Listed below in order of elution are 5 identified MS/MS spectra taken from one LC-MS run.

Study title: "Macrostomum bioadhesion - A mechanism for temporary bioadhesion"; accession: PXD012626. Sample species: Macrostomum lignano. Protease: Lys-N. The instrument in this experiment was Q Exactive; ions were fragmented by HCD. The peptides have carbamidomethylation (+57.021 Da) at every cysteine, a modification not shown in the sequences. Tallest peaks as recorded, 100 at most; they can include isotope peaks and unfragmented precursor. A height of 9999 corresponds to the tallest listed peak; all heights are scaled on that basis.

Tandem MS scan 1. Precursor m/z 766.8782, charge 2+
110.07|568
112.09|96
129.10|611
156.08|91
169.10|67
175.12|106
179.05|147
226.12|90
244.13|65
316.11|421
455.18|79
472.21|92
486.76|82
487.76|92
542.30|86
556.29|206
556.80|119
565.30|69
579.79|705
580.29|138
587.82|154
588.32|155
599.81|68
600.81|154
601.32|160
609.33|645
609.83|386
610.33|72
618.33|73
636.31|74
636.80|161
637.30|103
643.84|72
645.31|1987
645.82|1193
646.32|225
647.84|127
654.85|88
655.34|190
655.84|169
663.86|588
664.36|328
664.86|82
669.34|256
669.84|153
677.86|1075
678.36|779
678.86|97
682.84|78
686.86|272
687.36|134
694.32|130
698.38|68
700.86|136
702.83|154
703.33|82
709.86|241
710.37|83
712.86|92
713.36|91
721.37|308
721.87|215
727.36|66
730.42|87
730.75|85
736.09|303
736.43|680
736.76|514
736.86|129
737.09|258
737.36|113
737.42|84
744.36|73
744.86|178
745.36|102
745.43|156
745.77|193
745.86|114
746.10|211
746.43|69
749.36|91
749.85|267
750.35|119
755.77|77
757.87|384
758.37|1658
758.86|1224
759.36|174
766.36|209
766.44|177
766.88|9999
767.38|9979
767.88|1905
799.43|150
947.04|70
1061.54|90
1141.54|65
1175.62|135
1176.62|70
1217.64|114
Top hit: KDCSSRTLIRHC (prob. 0.99)
Monoisotopic mass: 1531.7348 Da
Order not fixed by the main ion series: S4-R6
Explained peaks: 179.05: y1; 316.11: y2; 472.21: y3; 698.38: y5; 799.43: y6; 565.30: y9++; 645.31: y10++; 702.83: y11++; 244.13: b2; 1061.54: b9; 1217.64: b10; 609.33: b10++; 677.86: b11++; 455.18: y3-NH3; 556.29: y9-H2O++; 636.31: y10-H2O++; 636.80: y10-NH3++; 694.32: y11-NH3++; 226.12: b2-H2O; 600.81: b10-NH3++; 669.34: b11-NH3++; 757.87: p-H2O++; 758.37: p-NH3++; 766.88: p++; 110.07: immonium H; 112.09: immonium R-NH3; 556.80: y9-H2O++ 13C; 609.83: b10++ 13C; 610.33: b10++ 13C2; 637.30: y10-NH3++ 13C; 645.82: y10++ 13C; 646.32: y10++ 13C2; 669.84: b11-NH3++ 13C; 678.36: b11++ 13C; 678.86: b11++ 13C2; 703.33: y11++ 13C; 758.86: p-NH3++ 13C; 759.36: p-NH3++ 13C2; 767.38: p++ 13C; 767.88: p++ 13C2

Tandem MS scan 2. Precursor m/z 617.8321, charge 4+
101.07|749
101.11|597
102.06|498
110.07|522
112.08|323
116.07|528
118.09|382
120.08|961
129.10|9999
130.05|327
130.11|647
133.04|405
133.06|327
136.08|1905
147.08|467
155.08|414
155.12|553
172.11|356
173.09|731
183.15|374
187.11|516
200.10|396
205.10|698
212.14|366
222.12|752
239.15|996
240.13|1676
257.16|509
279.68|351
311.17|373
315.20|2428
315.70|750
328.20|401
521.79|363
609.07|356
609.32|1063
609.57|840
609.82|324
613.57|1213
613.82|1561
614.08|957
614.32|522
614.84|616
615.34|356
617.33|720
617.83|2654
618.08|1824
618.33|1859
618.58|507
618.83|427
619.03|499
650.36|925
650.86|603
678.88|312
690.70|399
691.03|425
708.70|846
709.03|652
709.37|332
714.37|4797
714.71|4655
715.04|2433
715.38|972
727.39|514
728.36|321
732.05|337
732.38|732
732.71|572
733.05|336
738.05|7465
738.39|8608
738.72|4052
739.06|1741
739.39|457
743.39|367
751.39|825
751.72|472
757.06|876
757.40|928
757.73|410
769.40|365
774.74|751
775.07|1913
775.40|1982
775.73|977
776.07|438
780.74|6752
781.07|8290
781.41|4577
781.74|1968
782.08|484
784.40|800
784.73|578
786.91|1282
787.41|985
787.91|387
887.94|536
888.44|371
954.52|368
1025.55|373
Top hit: KQAPLRSDSGEASVANIDRLRNA (prob. 0.99)
Monoisotopic mass: 2467.2891 Da
Order not fixed by the main ion series: P4-R6, S7-D8, G10-E11, S13-V14, A15-D18, R19-A23
Explained peaks: 315.20: y5++; 521.79: y9++; 614.84: y11++; 650.36: y12++; 743.39: y14++; 786.91: y15++; 887.94: y17++; 714.37: y20+++; 738.05: y21+++; 780.74: y22+++; 257.16: b2; 328.20: b3; 727.39: y6-NH3; 954.52: y8-NH3; 1025.55: y9-NH3; 239.15: b2-H2O; 240.13: b2-NH3; 120.08: b2-H2O++; 311.17: b3-NH3; 101.11: a1; 613.57: p-NH3++++; 617.83: p++++; 172.11: internal-QA-CO; 187.11: internal-SV; 200.10: internal-QA; 101.07: immonium Q; 102.06: immonium E; 315.70: y5++ 13C; 613.82: p-NH3++++ 13C; 614.08: p-NH3++++ 13C2; 614.32: p-NH3++++ 13C3; 615.34: y11++ 13C; 618.08: p++++ 13C; 618.33: p++++ 13C2; 618.58: p++++ 13C3; 650.86: y12++ 13C; 714.71: y20+++ 13C; 715.04: y20+++ 13C2; 715.38: y20+++ 13C3; 738.39: y21+++ 13C; 738.72: y21+++ 13C2; 739.06: y21+++ 13C3; 781.07: y22+++ 13C; 781.41: y22+++ 13C2; 781.74: y22+++ 13C3; 787.41: y15++ 13C; 787.91: y15++ 13C2; 888.44: y17++ 13C

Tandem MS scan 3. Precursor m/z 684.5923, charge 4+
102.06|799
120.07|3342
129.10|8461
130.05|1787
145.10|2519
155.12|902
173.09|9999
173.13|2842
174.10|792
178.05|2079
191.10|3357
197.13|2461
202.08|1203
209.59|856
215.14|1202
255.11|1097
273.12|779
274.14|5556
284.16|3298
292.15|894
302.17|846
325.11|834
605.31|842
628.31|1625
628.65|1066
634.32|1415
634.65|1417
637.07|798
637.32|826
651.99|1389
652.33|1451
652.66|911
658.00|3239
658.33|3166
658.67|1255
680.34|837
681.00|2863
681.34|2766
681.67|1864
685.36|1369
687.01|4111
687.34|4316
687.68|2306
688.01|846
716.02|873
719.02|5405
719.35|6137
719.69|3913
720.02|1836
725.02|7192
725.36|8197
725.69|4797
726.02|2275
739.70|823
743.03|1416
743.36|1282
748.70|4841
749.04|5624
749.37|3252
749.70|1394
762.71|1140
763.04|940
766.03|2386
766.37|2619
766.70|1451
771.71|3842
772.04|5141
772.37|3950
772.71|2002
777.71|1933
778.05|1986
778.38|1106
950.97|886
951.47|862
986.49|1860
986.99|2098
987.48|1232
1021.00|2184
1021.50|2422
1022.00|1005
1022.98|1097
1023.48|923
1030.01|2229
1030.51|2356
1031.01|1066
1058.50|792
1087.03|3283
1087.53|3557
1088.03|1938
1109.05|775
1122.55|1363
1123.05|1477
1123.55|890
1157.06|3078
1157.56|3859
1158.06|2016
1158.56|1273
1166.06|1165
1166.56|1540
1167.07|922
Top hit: KAAESERTEAADRVGELSASNASLTAT (prob. 0.99)
Monoisotopic mass: 2734.3369 Da
Order not fixed by the main ion series: K1-L17
Explained peaks: 120.07: y1; 191.10: y2; 292.15: y3; 605.31: b17+++; 950.97: b18++; 634.32: b18+++; 986.49: b19++; 658.00: b19+++; 1030.01: b20++; 687.01: b20+++; 1087.03: b21++; 725.02: b21+++; 1122.55: b22++; 748.70: b22+++; 1166.06: b23++; 777.71: b23+++; 102.06: y1-H2O; 173.09: y2-H2O; 274.14: y3-H2O; 1021.00: b20-H2O++; 1157.06: b23-H2O++; 680.34: p-NH3++++; 197.13: internal-LT-H2O; 202.08: internal-SN; 215.14: internal-LT; 255.11: internal-ASN-H2O; 273.12: internal-ASN; 284.16: internal-SLT-H2O; 302.17: internal-SLT; 174.10: y2-H2O 13C; 634.65: b18+++ 13C; 658.33: b19+++ 13C; 658.67: b19+++ 13C2; 687.34: b20+++ 13C; 687.68: b20+++ 13C2; 688.01: b20+++ 13C3; 725.36: b21+++ 13C; 725.69: b21+++ 13C2; 726.02: b21+++ 13C3; 749.04: b22+++ 13C; 749.37: b22+++ 13C2; 749.70: b22+++ 13C3; 778.05: b23+++ 13C; 778.38: b23+++ 13C2; 951.47: b18++ 13C; 986.99: b19++ 13C; 1021.50: b20-H2O++ 13C; 1022.00: b20-H2O++ 13C2; 1030.51: b20++ 13C; 1031.01: b20++ 13C2; 1087.53: b21++ 13C; 1088.03: b21++ 13C2; 1123.05: b22++ 13C; 1123.55: b22++ 13C2; 1157.56: b23-H2O++ 13C; 1158.06: b23-H2O++ 13C2; 1158.56: b23-H2O++ 13C3; 1166.56: b23++ 13C; 1167.07: b23++ 13C2

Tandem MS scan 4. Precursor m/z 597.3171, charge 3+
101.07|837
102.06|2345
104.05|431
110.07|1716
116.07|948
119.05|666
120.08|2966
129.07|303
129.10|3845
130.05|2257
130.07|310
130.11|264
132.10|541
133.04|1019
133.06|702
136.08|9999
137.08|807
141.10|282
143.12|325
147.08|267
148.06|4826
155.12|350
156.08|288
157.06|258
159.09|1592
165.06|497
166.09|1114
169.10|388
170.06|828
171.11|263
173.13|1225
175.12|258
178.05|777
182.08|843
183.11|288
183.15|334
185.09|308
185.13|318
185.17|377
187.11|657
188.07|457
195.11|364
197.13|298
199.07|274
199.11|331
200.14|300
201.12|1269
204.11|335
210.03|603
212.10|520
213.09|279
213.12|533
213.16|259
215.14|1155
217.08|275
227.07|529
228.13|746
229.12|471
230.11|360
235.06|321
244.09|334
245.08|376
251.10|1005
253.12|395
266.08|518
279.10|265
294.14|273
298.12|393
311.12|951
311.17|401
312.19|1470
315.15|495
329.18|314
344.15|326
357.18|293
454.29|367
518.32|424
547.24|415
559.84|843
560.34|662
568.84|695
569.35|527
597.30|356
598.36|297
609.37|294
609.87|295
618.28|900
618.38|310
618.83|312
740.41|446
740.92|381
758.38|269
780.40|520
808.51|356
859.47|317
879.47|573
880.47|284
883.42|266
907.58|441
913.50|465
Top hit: KTKHSLLVQTVEDYE (prob. 0.99)
Monoisotopic mass: 1788.9258 Da
Order not fixed by the main ion series: K1-L7, E12-D13
Explained peaks: 148.06: y1; 311.12: y2; 808.51: b7; 907.58: b8; 454.29: b8++; 518.32: b9++; 568.84: b10++; 618.38: b11++; 740.41: b13++; 130.05: y1-H2O; 213.12: b2-NH3; 171.11: b3-NH3++; 559.84: b10-H2O++; 609.37: b11-H2O++; 311.17: internal-VQT-H2O; 329.18: internal-VQT; 344.15: internal-VED; 101.07: immonium Q; 102.06: immonium E; 110.07: immonium H; 136.08: immonium Y; 137.08: immonium Y 13C; 560.34: b10-H2O++ 13C; 569.35: b10++ 13C; 609.87: b11-H2O++ 13C; 740.92: b13++ 13C

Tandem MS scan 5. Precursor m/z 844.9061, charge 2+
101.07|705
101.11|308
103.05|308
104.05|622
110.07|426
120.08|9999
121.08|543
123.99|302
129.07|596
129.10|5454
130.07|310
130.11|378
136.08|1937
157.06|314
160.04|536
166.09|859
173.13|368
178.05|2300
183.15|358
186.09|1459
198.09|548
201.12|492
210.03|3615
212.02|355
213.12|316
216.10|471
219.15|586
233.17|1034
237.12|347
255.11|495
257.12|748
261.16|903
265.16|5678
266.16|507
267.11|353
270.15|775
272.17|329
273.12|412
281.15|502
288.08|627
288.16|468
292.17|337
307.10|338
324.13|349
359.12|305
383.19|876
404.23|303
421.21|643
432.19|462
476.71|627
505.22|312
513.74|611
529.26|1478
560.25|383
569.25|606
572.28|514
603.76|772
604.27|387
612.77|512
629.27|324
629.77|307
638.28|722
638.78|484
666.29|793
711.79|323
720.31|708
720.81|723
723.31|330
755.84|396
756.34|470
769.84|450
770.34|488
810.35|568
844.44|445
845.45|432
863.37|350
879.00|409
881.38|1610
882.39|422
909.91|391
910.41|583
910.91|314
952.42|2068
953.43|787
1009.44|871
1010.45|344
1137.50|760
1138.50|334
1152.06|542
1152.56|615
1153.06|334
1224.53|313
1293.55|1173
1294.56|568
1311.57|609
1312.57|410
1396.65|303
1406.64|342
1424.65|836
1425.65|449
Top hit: KYEGGMGSAAGQSSLFV (prob. 0.99)
Monoisotopic mass: 1687.7876 Da
Taxon: Macrostomum lignano
Order not fixed by the main ion series: K1-Y2, G4-M6, F16-V17
Explained peaks: 265.16: y2; 292.17: b2; 421.21: b3; 666.29: b6; 723.31: b7; 810.35: b8; 881.38: b9; 952.42: b10; 476.71: b10++; 1009.44: b11; 505.22: b11++; 1137.50: b12; 569.25: b12++; 1224.53: b13; 612.77: b13++; 1311.57: b14; 1424.65: b15; 863.37: b9-H2O; 432.19: b9-H2O++; 560.25: b12-H2O++; 603.76: b13-H2O++; 1293.55: b14-H2O; 1406.64: b15-H2O; 101.11: a1; 1396.65: a15; 129.07: internal-AG; 173.13: internal-SL-CO; 186.09: internal-GQ; 198.09: internal-QS-H2O; 201.12: internal-SL; 216.10: internal-QS; 233.17: internal-LF-CO; 255.11: internal-GQS-H2O; 257.12: internal-AGQ; 261.16: internal-LF; 270.15: internal-SSL-H2O; 273.12: internal-GQS; 288.16: internal-SSL; 101.07: immonium Q; 104.05: immonium M; 120.08: immonium F; 136.08: immonium Y; 121.08: immonium F 13C; 266.16: y2 13C; 604.27: b13-H2O++ 13C; 882.39: b9 13C; 953.43: b10 13C; 1010.45: b11 13C; 1138.50: b12 13C; 1294.56: b14-H2O 13C; 1312.57: b14 13C; 1425.65: b15 13C